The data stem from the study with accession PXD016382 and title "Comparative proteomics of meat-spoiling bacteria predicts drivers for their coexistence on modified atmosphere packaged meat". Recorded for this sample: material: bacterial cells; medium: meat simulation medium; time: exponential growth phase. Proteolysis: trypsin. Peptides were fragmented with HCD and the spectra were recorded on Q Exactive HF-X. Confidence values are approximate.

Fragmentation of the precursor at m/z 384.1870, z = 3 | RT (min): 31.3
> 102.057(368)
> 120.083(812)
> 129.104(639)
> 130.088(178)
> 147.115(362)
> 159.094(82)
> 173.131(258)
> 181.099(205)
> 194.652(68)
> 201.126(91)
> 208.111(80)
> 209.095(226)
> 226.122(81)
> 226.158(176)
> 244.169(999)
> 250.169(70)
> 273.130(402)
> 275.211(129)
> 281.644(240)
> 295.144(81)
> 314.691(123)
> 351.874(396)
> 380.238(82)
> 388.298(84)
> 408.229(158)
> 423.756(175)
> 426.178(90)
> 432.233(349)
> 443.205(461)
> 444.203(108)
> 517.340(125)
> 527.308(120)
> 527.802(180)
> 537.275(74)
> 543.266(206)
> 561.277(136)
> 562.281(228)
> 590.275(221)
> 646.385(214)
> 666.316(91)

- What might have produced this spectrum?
  1. GRDNFEGMPK (near certain)

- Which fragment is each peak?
  244.169 (y2); 120.083 (immonium F); 129.104 (y1-H2O); 443.205 (b4); 102.057 (immonium E); 147.115 (y1); 432.233 (y4); 562.281 (a5); 590.275 (b5); 543.266 (y5-H2O); 130.088 (y1-NH3); 226.158 (y2-H2O); 561.277 (y5); 426.178 (b4-NH3)

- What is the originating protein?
  Cell shape-determining protein MreB (mreB, A0AB35G1H5, Leuconostoc gelidum), residues 225 to 234.

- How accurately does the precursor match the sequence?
  Compared with the calculated m/z (384.1818), the error amounts to +13.4 ppm.